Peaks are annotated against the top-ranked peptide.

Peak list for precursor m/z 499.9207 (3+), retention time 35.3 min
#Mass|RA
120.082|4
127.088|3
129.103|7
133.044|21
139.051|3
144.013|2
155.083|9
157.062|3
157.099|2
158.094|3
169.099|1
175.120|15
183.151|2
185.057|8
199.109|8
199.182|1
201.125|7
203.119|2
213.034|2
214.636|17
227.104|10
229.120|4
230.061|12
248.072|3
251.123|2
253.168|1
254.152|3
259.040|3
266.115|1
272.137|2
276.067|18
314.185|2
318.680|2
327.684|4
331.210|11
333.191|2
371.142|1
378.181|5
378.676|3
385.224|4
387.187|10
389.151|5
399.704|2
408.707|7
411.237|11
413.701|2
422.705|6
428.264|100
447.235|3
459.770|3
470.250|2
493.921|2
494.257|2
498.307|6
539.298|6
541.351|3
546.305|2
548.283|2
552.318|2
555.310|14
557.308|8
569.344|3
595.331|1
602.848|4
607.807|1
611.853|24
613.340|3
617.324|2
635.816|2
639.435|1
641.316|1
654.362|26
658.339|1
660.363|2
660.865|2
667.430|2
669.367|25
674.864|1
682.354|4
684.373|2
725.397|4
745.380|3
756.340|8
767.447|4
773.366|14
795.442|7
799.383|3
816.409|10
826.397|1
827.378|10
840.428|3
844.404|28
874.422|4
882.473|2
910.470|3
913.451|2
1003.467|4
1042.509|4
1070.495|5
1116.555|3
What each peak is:
| m/z | ion |
|---|---|
| 175.12 | y1 +R |
| 331.21 | y3 +GV |
| 428.26 | y4 +P |
| 214.64 | y4++ |
| 557.31 | y5 +E |
| 654.36 | y6 +P |
| 327.68 | y6++ |
| 725.40 | y7 +A |
| 840.43 | y8 +D |
| 555.31 | y10++ +LR |
| 611.85 | y11++ +L |
| 669.37 | y12++ +D |
| 276.07 | b2 +C[Carbamidomethyl]D |
| 389.15 | b3 +L |
| 658.34 | b5 +LR |
| 773.37 | b6 +D |
| 387.19 | b6++ |
| 844.40 | b7 +A |
| 422.71 | b7++ |
| 1070.50 | b9 +PE |
| 158.09 | y1-NH3 |
| 314.19 | y3-NH3 |
| 411.24 | y4-NH3 |
| 539.30 | y5-H2O |
| 318.68 | y6-H2O++ |
| 546.31 | y10-H2O++ |
| 602.85 | y11-H2O++ |
| 660.36 | y12-H2O++ |
| 371.14 | b3-H2O |
| 641.32 | b5-NH3 |
| 756.34 | b6-NH3 |
| 378.18 | b6-H2O++ |
| 378.68 | b6-NH3++ |
| 826.40 | b7-H2O |
| 827.38 | b7-NH3 |
| 413.70 | b7-H2O++ |
| 133.04 | a1 |
| 248.07 | a2 |
| 816.41 | a7 |
| 1042.51 | a9 |
| 493.92 | p-H2O+++ |
| 127.09 | int. PG-CO |
| 129.10 | int. GV-CO |
| 155.08 | int. PG |
| 157.10 | int. GV |
| 169.10 | int. AP |
| 199.11 | int. PE-CO |
| 201.13 | int. DL-CO |
| 227.10 | int. PE |
| 229.12 | int. DL |
| 254.15 | int. PGV |
| 272.14 | int. RD |
| 385.22 | int. LRD |
| 498.31 | int. DLLR |
| 494.26 | p-H2O+++ M+1 |
| 660.87 | y12-H2O++ M+1 |
Interpretation: C[Carbamidomethyl]DLLRDAPEPGVR [99%]
Precursor mass error: -0.2 ppm | Matched intensity: 79% | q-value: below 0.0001 | Residues the ladder does not order: L4-R5, G11-V12

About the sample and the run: Species: Trichoplusia ni. Sample conditions: strain: High Five cells; material: purified recombinant human UBR4/KCMF1/CALM1 complex with copurified insect proteins; extract: HisTrap affinity and size-exclusion purification. Protease used: trypsin. The mass spectrometer used was Orbitrap Exploris 480, with HCD as the fragmentation method.